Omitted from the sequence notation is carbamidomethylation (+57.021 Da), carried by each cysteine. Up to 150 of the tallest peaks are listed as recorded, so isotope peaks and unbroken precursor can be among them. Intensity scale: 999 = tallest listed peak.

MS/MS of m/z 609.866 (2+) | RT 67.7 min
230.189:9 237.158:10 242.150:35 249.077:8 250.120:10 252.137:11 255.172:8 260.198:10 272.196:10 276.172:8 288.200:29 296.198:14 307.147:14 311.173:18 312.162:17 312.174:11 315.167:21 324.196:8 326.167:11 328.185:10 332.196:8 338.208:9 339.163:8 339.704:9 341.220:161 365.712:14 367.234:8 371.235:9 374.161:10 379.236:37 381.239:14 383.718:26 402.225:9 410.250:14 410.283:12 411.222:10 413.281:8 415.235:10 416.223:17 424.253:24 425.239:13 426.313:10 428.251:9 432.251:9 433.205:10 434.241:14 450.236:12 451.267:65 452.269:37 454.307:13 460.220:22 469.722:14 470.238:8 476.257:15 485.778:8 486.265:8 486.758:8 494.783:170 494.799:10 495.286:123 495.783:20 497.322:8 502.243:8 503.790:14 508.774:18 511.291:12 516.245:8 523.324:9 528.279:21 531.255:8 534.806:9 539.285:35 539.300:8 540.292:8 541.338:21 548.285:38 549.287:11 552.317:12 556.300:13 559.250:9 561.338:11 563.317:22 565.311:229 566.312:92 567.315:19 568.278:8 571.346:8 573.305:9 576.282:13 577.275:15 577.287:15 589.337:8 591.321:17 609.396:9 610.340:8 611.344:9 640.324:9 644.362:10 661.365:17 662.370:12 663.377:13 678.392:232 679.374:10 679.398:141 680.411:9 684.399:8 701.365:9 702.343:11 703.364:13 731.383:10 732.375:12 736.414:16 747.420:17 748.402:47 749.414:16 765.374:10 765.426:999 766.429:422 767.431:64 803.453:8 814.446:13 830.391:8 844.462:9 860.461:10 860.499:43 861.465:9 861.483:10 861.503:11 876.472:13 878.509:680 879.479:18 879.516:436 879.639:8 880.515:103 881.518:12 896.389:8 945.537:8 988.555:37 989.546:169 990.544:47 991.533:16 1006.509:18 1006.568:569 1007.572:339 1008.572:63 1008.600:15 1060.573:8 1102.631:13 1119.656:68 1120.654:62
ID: VLQLSLNYLR
Confidence in the match: secure
Formula: C56H95N15O15
Calculated mass: 1217.7132 Da
Explained intensity: 82%
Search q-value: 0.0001
Stretches of unproven order: L9-R10
Peak annotations: 288.200 y2, 451.267 y3, 565.311 y4, 678.392 y5, 339.704 y5^2, 765.426 y6, 878.509 y7, 1006.568 y8, 503.790 y8^2, 1119.656 y9, 341.220 b3, 454.307 b4, 541.338 b5, 434.241 y3-NH3, 548.285 y4-NH3, 661.365 y5-NH3, 747.420 y6-H2O, 748.402 y6-NH3, 860.499 y7-H2O, 861.483 y7-NH3, 988.555 y8-H2O, 989.546 y8-NH3, 494.783 y8-H2O^2, 1102.631 y9-NH3, 324.196 b3-NH3, 523.324 b5-H2O, 242.150 LQ internal, 315.167 SLN internal, 428.251 LSLN internal, 452.269 y3 iso1, 495.286 y8-H2O^2 iso1, 495.783 y8-H2O^2 iso2, 549.287 y4-NH3 iso1, 566.312 y4 iso1, 567.315 y4 iso2, 662.370 y5-NH3 iso1, 679.398 y5 iso1, 766.429 y6 iso1, 767.431 y6 iso2, 861.503 y7-H2O iso1, 879.516 y7 iso1, 880.515 y7 iso2, 881.518 y7 iso3, 990.544 y8-NH3 iso1, 1007.572 y8 iso1, 1008.572 y8 iso2, 1120.654 y9 iso1

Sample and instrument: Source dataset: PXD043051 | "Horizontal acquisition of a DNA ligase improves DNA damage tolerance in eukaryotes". This sample is of Adineta vaga origin. Experimental condition: material: whole animal soluble protein extract. The protease here was trypsin. MS instrument: timsTOF Pro.